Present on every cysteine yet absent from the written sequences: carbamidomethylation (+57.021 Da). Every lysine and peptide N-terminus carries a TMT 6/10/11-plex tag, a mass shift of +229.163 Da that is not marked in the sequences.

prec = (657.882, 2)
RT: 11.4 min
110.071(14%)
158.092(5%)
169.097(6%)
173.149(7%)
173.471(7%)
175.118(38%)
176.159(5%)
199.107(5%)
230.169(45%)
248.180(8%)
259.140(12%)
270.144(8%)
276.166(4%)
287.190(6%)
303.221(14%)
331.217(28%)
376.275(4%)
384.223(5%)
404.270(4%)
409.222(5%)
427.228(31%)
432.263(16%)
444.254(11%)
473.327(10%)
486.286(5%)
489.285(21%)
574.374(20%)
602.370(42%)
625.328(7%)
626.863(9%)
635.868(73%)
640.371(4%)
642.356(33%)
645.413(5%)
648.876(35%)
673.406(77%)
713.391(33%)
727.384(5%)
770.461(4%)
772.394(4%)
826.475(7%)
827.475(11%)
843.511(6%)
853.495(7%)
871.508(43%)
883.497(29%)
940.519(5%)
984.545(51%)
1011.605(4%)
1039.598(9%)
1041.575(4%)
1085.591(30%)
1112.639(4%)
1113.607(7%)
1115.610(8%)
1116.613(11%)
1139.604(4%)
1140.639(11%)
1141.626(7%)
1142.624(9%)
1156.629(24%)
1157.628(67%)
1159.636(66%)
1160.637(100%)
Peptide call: TTGIAPTPATR, 0.99
Formula: C54[13C]4H100N15[15N]O18; Monoisotopic mass: 1313.7506 Da; Explained intensity: 56%; Species: Chaetomium thermophilum; Precursor neutral mass: 1313.749 Da; Order taken from the database: P8-A9
Annotated peaks:
175.118  y1
276.166  y2
444.254  y4
642.356  y6
713.391  y7
826.475  y8
883.497  y9
984.545  y10
331.217  b1
432.263  b2
489.285  b3
602.370  b4
673.406  b5
770.461  b6
871.508  b7
1039.598  b9
1140.639  b10
158.092  y1-NH3
259.140  y2-NH3
427.228  y4-NH3
625.328  y6-NH3
853.495  b7-H2O
303.221  a1
404.270  a2
574.374  a4
645.413  a5
843.511  a7
1011.605  a9
648.876  parent-H2O++
169.097  internal AP
199.107  internal PT
270.144  internal APT
230.169  tag ion

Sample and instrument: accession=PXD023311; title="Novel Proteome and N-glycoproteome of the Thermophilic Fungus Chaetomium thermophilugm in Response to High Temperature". The biological material was derived from Thermochaetoides thermophila. Recorded for this sample: strain: CGMCC 3.17990; material: mycelium; medium: CCM medium; time: 3 days growth; temperature: 30, 50 and 55 °C mixed in one TMT set; fraction: 16. Digestion protease: trypsin. Spectra were acquired by HCD fragmentation; the instrument was Q Exactive Plus.